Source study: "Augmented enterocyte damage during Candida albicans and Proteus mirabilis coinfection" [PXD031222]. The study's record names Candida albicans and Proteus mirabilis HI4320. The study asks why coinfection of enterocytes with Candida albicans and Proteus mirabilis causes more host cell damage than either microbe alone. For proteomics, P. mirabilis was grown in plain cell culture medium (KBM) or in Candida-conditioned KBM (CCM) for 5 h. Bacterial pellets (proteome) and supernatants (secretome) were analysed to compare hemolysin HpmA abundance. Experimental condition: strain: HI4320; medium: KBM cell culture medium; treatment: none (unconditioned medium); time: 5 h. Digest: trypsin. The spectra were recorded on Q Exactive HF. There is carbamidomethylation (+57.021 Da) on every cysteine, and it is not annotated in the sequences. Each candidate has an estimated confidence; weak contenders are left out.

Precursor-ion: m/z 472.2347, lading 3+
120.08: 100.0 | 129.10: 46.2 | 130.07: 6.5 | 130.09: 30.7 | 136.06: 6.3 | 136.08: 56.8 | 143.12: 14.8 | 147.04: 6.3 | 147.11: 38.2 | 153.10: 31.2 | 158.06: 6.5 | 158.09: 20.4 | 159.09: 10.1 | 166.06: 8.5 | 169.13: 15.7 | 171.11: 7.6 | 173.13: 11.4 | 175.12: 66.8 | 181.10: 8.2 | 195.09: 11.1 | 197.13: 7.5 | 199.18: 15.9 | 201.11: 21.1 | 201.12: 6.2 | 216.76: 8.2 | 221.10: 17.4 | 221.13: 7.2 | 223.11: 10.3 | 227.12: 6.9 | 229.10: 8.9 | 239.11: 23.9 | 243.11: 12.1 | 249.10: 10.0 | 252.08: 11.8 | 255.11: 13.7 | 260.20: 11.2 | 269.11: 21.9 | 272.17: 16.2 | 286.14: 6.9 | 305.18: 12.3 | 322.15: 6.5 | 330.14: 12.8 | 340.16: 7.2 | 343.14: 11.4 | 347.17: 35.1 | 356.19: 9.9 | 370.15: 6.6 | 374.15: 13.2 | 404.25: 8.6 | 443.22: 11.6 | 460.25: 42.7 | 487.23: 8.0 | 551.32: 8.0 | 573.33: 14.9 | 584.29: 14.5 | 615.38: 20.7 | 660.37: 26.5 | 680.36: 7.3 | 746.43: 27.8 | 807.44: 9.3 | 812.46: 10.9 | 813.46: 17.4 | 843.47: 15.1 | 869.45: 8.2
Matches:
* MHTHTFSLLGDR - near certain, 99%
Modified residues: none
Calculated monoisotopic mass: 1413.6823 Da
Precursor mass error: -0.0 ppm
Intensity explained: 36%
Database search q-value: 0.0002
Precursor neutral mass: 1413.682 Da
Stretches of unproven order: M1-H2, H4-T5, G10-D11
Ions assigned: 175.12 is y1, 347.17 is y3, 460.25 is y4, 573.33 is y5, 660.37 is y6, 807.44 is y7, 269.11 is b2, 370.15 is b3, 158.09 is y1-NH3, 330.14 is y3-NH3, 443.22 is y4-NH3, 286.14 is LGD internal, 322.15 is THT-H2O internal, 340.16 is THT internal, 487.23 is THTF internal, 120.08 is immonium F